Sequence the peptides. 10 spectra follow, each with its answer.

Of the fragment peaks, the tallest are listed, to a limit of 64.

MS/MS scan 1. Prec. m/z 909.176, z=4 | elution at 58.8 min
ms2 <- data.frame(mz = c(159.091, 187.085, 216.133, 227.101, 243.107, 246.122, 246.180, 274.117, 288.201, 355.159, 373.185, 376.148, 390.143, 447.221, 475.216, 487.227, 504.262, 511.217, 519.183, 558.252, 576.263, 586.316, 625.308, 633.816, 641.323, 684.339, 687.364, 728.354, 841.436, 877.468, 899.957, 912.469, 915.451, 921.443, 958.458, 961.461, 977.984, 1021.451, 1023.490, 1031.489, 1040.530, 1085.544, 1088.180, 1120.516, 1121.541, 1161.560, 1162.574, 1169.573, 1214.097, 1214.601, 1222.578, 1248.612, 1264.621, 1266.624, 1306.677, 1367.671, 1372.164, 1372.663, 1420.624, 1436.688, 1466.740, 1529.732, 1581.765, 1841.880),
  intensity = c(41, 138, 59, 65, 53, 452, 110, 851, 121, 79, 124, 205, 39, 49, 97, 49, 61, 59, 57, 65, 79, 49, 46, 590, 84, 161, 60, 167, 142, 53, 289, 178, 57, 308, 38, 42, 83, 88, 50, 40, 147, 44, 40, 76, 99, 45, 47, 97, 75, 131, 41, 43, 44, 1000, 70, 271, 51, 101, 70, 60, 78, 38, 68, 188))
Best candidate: SWVNQM[+15.9949]ESQTGEASKLPYDVTPEQALSHEEVK 0.99
Monoisotopic mass: 3632.6941 Da; Matched intensity: 79%; Backbone bonds with an ion: 22 of 31; Order not fixed by the main ion series: S1-W2, Q5-M6, S8-Q9, G11-A13, S14-K15, P17-Y18, V31-K32
What each peak is: {"y11": 1266.624, "b2": 274.117, "y11++": 633.816, "a2": 246.122, "y16++": 921.443, "y12": 1367.671, "int. PYD": 376.148, "y16": 1841.880, "y8": 912.469, "y6": 728.354, "y12++": 684.339, "y9": 1040.530, "y7": 841.436, "y22++ isotope": 1214.601, "b3": 373.185, "y2": 246.180, "y25++ isotope": 1372.663, "y10": 1169.573, "int. PYDV": 475.216, "y5": 641.323, "y17++": 977.984, "int. PEQ": 355.159, "int. PYDVT": 576.263, "y13": 1466.740, "y22++": 1214.097, "y14": 1581.765, "int. PE": 227.101, "y4": 504.262, "y26++": 1436.688, "int. SK": 216.133, "int. NQM[+15.9949]E": 519.183, "int. NQ": 243.107, "y25++": 1372.164, "b4": 487.227, "y11-NH3++": 625.308, "y19++": 1085.544, "y23++": 1264.621, "y11-H2O": 1248.612, "immonium W": 159.091, "int. NQM[+15.9949]": 390.143}

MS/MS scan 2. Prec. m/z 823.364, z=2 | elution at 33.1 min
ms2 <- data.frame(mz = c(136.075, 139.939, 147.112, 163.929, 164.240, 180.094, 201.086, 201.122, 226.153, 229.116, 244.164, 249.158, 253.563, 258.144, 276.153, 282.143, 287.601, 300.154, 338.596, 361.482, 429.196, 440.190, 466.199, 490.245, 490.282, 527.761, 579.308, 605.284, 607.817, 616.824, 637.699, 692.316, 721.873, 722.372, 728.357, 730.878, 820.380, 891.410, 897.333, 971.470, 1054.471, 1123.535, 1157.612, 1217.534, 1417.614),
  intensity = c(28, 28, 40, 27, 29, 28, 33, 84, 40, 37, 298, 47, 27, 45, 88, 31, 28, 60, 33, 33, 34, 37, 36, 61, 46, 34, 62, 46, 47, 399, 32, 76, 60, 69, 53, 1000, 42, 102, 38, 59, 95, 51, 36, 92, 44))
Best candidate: EVAEYYAQSGNSAEK 0.99
Monoisotopic mass: 1644.7267 Da; Matched intensity: 25%; Backbone bonds with an ion: 10 of 14; Order not fixed by the main ion series: E1-V2, G10-A13
What each peak is: {"y9": 891.410, "y10": 1054.471, "y11": 1217.534, "y2": 276.153, "a2": 201.122, "y7": 692.316, "b3": 300.154, "y6": 605.284, "y2-H2O": 258.144, "y13": 1417.614, "y8": 820.380, "y1": 147.112, "b2": 229.116, "b4": 429.196, "b3-H2O": 282.143, "immonium Y": 136.075}

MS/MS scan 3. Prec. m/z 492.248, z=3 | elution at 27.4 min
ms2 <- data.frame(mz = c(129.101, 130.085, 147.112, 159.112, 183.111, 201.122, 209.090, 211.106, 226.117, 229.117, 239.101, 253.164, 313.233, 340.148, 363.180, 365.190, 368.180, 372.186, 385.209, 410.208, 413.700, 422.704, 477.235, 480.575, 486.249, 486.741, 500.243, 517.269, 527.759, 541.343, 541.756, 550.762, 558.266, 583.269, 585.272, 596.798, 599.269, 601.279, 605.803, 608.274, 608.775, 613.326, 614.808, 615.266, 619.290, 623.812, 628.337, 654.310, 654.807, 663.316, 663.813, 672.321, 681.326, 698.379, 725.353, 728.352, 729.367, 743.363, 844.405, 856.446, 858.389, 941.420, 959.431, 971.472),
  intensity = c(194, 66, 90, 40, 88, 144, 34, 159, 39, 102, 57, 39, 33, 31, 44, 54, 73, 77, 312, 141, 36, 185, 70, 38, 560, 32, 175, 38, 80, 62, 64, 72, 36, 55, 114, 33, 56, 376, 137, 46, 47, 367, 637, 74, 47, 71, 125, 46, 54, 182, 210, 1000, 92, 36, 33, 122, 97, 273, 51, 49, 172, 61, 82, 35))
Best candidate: KEVQQETQEVEK 0.90
Monoisotopic mass: 1473.7311 Da; Matched intensity: 15%; Backbone bonds with an ion: 4 of 11; Order not fixed by the main ion series: K1-Q5, E6-Q8, V10-E11
What each peak is: {"b5": 613.326, "y1-H2O": 129.101, "y7-H2O++": 422.704, "y1": 147.112, "b9++": 550.762, "b8-H2O++": 477.235, "y1-NH3": 130.085, "b9-H2O++": 541.756, "y7-H2O": 844.405, "b7-NH3++": 413.700, "b8": 971.472}

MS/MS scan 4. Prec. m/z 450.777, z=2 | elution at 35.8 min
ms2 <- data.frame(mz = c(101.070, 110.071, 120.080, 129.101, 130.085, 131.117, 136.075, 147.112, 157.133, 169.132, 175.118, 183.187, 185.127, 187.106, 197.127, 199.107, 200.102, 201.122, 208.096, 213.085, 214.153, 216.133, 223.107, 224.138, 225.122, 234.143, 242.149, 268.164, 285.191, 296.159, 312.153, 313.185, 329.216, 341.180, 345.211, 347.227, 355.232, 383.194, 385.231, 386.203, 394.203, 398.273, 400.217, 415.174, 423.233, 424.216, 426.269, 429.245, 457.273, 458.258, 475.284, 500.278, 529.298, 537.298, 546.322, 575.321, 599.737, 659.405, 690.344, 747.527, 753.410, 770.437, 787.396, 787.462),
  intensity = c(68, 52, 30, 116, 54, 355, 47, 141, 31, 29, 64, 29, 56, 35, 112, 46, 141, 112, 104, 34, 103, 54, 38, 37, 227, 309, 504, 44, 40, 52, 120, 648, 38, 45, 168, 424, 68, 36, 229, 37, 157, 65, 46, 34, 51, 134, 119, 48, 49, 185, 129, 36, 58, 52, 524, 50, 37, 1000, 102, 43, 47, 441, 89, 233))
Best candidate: IQLAQLSK 0.99
Monoisotopic mass: 899.5440 Da; Matched intensity: 73%; Backbone bonds with an ion: 7 of 7; Order not fixed by the main ion series: none
What each peak is: {"y6": 659.405, "int. QLA": 313.185, "y5": 546.322, "b2": 242.149, "y7-NH3": 770.437, "y3": 347.227, "y2": 234.143, "y7": 787.462, "y7-H2O++": 385.231, "b2-NH3": 225.122, "y4-NH3": 458.258, "y1": 147.112, "int. AQ": 200.102, "y4": 475.284, "b4": 426.269, "y1-H2O": 129.101, "int. LS": 201.122, "a2": 214.153, "immonium Q": 101.070, "b3": 355.232, "a4": 398.273, "y5-NH3": 529.298, "int. LA": 185.127, "y1-NH3": 130.085, "y2-H2O": 216.133, "b5-NH3": 537.298, "y4-H2O": 457.273, "int. AQLS": 400.217, "y3-H2O": 329.216, "b2-H2O": 224.138, "int. LA-CO": 157.133}

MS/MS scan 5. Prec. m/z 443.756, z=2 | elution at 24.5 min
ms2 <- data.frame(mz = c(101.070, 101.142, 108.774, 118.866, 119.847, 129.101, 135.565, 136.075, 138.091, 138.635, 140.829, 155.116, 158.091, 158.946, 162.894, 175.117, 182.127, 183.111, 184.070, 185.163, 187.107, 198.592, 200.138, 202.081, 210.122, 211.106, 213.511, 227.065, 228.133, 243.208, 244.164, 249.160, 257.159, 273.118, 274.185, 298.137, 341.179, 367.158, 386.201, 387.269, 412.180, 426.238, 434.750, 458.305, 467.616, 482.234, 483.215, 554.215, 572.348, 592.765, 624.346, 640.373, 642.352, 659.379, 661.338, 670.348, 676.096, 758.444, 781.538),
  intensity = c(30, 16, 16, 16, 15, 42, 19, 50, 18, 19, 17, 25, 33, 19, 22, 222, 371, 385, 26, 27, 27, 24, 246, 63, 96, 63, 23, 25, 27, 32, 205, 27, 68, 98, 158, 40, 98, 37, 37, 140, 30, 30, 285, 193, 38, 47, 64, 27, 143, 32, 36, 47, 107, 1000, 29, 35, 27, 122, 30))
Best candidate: QVSNAIVR 0.99
Monoisotopic mass: 885.5032 Da; Matched intensity: 64%; Backbone bonds with an ion: 7 of 7; Order not fixed by the main ion series: none
What each peak is: {"y6": 659.379, "parent-H2O++": 434.750, "a2": 200.138, "y1": 175.117, "y4": 458.305, "y2": 274.185, "y5": 572.348, "y3": 387.269, "y7": 758.444, "y6-NH3": 642.352, "int. SNA": 273.118, "b2-H2O": 210.122, "y2-NH3": 257.159, "b5-NH3": 483.215, "b2-NH3": 211.106, "int. SN": 202.081, "b5-H2O": 482.234, "b3-NH3": 298.137, "int. SNAI": 386.201, "y1-NH3": 158.091, "b4-NH3": 412.180, "a1": 101.070, "int. VS": 187.107, "b2": 228.133, "int. SN-H2O": 184.070}

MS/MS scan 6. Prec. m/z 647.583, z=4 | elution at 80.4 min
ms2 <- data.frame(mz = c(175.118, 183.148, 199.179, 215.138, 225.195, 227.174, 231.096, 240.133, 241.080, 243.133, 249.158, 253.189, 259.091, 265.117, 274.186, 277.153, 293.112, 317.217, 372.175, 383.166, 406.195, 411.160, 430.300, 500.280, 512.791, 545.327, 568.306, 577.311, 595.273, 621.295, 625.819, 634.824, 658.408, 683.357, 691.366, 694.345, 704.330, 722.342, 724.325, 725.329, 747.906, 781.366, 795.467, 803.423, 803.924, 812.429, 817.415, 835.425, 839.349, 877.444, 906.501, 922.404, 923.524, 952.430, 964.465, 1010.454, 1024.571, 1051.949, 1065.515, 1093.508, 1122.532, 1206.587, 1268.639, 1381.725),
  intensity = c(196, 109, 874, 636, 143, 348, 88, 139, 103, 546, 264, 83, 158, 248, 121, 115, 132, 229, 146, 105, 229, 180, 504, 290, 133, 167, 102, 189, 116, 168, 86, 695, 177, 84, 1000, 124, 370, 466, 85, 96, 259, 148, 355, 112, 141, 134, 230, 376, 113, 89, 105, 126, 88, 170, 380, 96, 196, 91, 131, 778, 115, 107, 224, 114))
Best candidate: GDTHPLTLEEILDETQHLDIGLK 0.99
Monoisotopic mass: 2586.3177 Da; Matched intensity: 77%; Backbone bonds with an ion: 16 of 22; Order not fixed by the main ion series: G1-H4, P5-L6, G21-K23
What each peak is: {"y12++": 691.366, "int. IL-CO": 199.179, "b10": 1093.508, "y11++": 634.824, "int. LT": 215.138, "int. LE": 243.133, "y4": 430.300, "b7": 722.342, "b9": 964.465, "b8": 835.425, "b7-H2O": 704.330, "y7": 795.467, "int. IL": 227.174, "y13++": 747.906, "b8-H2O": 817.415, "y3": 317.217, "y11": 1268.639, "y9": 1024.571, "y10++": 577.311, "b4": 411.160, "y6": 658.408, "b6": 621.295, "y5": 545.327, "int. EE": 259.091, "int. LEE": 372.175, "y14-H2O++ isotope": 803.924, "y14++": 812.429, "y9++": 512.791, "a10": 1065.515, "a7": 694.345, "y12": 1381.725, "y14-H2O++": 803.423, "b11": 1206.587, "a4": 383.166, "y8-NH3": 906.501, "int. EE-H2O": 241.080, "y10-H2O++": 568.306, "int. ET": 231.096, "y8": 923.524, "y11-H2O++": 625.819, "int. PLTLEE": 683.357}

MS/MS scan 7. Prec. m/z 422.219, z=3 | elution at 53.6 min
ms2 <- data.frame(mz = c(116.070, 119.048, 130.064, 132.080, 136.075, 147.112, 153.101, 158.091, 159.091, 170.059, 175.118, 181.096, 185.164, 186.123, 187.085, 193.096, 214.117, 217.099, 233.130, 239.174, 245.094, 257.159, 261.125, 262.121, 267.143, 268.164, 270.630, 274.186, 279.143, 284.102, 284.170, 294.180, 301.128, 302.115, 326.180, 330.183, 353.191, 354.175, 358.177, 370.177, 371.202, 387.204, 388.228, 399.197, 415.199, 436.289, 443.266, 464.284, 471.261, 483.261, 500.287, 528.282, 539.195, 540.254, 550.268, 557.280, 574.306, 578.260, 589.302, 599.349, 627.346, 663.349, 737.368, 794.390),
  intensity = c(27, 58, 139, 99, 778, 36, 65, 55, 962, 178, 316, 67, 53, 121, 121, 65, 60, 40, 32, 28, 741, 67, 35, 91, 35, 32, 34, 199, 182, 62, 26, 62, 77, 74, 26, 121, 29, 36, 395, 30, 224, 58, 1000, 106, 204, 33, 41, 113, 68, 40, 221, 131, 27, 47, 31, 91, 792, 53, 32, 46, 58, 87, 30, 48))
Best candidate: PM[+15.9949]ILGYWNVR 0.99
Monoisotopic mass: 1263.6434 Da; Matched intensity: 77%; Backbone bonds with an ion: 8 of 9; Order not fixed by the main ion series: P1-M2
What each peak is: {"y3": 388.228, "immonium W": 159.091, "y4": 574.306, "immonium Y": 136.075, "b2": 245.094, "b3": 358.177, "y1": 175.118, "y3-NH3": 371.202, "a5": 500.287, "y2": 274.186, "y4-NH3++": 279.143, "b5": 528.282, "int. NV-CO": 186.123, "a3": 330.183, "b5-CH4SO": 464.284, "y4-NH3": 557.280, "int. WN": 301.128, "b4": 471.261, "b2-CH4SO": 181.096, "y2-NH3": 257.159, "b3-CH4SO": 294.180, "int. NV": 214.117, "b6-CH4SO": 627.346, "y1-NH3": 158.091, "y6": 794.390, "a4": 443.266, "a2": 217.099, "int. M[+15.9949]I": 261.125, "int. M[+15.9949]I-CO": 233.130, "y5": 737.368}

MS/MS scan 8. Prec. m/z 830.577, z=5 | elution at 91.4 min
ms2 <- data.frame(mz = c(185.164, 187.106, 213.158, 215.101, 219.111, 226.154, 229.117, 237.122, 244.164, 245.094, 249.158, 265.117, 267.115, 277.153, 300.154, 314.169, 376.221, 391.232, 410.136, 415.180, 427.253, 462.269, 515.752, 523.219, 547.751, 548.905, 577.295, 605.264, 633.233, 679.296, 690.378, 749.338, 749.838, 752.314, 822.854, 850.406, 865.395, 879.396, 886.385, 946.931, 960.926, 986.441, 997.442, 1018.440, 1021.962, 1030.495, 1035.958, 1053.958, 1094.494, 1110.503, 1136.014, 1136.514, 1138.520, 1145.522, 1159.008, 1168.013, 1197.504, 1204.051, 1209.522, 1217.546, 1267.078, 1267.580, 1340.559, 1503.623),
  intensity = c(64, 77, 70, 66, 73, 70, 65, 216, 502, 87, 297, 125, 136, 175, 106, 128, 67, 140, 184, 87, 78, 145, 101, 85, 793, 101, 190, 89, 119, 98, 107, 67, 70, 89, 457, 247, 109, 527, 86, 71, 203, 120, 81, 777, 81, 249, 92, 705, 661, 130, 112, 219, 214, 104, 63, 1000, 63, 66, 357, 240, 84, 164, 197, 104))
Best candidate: TYLNGDHVTHPDFM[+15.9949]LYDALDVVLYMDPM[+15.9949]C[+57.0215]LDAFPK 0.99
Monoisotopic mass: 4147.8716 Da; Matched intensity: 91%; Backbone bonds with an ion: 23 of 34; Order not fixed by the main ion series: T1-Y2, L3-H10, P11-F13, P34-K35
What each peak is: {"b20++": 1168.013, "y9++": 547.751, "b17++": 1018.440, "b18++": 1053.958, "y9": 1094.494, "b15++": 879.396, "y2": 244.164, "b14++": 822.854, "y10": 1209.522, "int. YL-CO": 249.158, "y9-CH4SO": 1030.495, "y7": 850.406, "b21++": 1217.546, "a2": 237.122, "b10": 1138.520, "b16++": 960.926, "y11": 1340.559, "y5": 577.295, "int. DFM[+15.9949]": 410.136, "int. YL": 277.153, "b22++ isotope": 1267.580, "y4": 462.269, "y3": 391.232, "b19++": 1110.503, "int. DVV": 314.169, "b2": 265.117, "int. PM[+15.9949]C[+57.0215]LD": 633.233, "y6": 690.378, "int. DAL": 300.154, "y10-CH4SO": 1145.522, "y12": 1503.623, "b14+++": 548.905, "y9-CH4SO++": 515.752, "b17+++": 679.296, "y12++": 752.314, "y10++": 605.264, "int. PM[+15.9949]": 245.094, "int. DALD": 415.180, "int. DFM[+15.9949]L": 523.219, "b22++": 1267.078, "y8": 997.442, "int. LDVV": 427.253, "int. DV-CO": 187.106, "int. AF": 219.111, "int. VL": 213.158, "y2-H2O": 226.154, "b13++ isotope": 749.838, "b13++": 749.338, "int. VLY": 376.221, "int. DV": 215.101, "int. LD": 229.117, "int. VL-CO": 185.164, "b20-H2O++": 1159.008}

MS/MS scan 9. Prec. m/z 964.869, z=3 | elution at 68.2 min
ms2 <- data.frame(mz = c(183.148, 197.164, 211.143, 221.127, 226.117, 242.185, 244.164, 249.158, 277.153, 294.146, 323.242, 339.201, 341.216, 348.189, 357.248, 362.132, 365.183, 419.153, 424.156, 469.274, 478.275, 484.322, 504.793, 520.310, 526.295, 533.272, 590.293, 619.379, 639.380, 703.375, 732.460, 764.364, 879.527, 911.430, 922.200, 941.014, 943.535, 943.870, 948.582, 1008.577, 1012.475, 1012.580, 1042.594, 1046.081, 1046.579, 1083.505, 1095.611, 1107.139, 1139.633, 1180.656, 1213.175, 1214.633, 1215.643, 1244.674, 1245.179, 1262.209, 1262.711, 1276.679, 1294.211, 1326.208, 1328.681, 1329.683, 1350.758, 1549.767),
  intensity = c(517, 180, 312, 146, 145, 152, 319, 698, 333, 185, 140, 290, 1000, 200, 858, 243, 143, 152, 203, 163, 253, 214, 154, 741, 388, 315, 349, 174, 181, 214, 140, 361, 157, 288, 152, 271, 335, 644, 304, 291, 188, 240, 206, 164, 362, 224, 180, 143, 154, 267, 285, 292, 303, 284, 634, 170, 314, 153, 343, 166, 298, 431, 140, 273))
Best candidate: KIVGAM[+15.9949]VQIITYRDYLPLVLGPAAM[+15.9949]K 0.90
Monoisotopic mass: 2891.6017 Da; Matched intensity: 34%; Backbone bonds with an ion: 9 of 25; Order not fixed by the main ion series: K1-I2, G4-L16, P17-L18, P22-A23, M25-K26
What each peak is: {"parent-CH4SO+++ isotope": 943.870, "y23-CH4SO++ isotope": 1245.179, "y6-CH4SO": 526.295, "b18++ isotope": 1046.579, "y6": 590.293, "y24-CH4SO++": 1294.211, "parent-CH4SO+++": 943.535, "y5": 533.272, "y10-CH4SO": 948.582, "y23-CH4SO++": 1244.674, "b16++": 941.014, "y10": 1012.580, "y7": 703.375, "y2": 294.146, "y7-CH4SO": 639.380, "b19++": 1095.611, "y24++": 1326.208, "b18++": 1046.081, "y5-CH4SO": 469.274, "y23++": 1276.679, "b2": 242.185, "y3": 365.183, "b3-H2O": 323.242}

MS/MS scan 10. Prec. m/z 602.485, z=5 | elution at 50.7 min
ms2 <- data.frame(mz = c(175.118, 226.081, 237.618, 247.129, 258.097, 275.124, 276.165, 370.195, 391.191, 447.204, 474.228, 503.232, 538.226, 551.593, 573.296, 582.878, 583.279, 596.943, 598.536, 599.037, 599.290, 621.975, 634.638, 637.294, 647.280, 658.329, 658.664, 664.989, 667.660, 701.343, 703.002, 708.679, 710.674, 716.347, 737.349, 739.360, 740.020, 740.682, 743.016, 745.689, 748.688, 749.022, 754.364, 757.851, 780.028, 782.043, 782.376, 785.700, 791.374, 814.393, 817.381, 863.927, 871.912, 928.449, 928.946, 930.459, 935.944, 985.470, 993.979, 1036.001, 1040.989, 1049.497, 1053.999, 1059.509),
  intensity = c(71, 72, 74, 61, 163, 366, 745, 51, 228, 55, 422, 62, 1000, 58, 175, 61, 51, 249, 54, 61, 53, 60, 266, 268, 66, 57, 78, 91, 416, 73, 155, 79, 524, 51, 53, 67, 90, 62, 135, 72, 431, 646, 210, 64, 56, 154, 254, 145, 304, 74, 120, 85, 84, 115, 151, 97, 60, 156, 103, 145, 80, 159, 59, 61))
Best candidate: HHLDGETEEERIRADIVENQVM[+15.9949]DTR 0.99
Monoisotopic mass: 3007.4054 Da; Matched intensity: 59%; Backbone bonds with an ion: 12 of 24; Order not fixed by the main ion series: L3-D4, G5-D15
What each peak is: {"y4": 538.226, "y2": 276.165, "b19+++ isotope": 749.022, "b18+++": 710.674, "b19+++": 748.688, "y4-CH4SO": 474.228, "b17+++": 667.660, "b2": 275.124, "b20+++": 791.374, "y5": 637.294, "b16+++": 634.638, "b15+++": 596.943, "y3": 391.191, "y5-CH4SO": 573.296, "y1": 175.118, "b4": 503.232, "a2": 247.129, "b3-H2O": 370.195}

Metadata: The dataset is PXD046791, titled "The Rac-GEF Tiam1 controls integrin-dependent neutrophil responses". Organism of origin: Mus musculus. Conditions of this sample: material: neutrophils; treatment: fMLP; bait GST-Rac1-G15A; extract: GST-Rac1-G15A pull-down, high-pH reversed-phase fractions. Digestion of the proteins employed trypsin. Spectra from Orbitrap Fusion Lumos, fragmentation method HCD.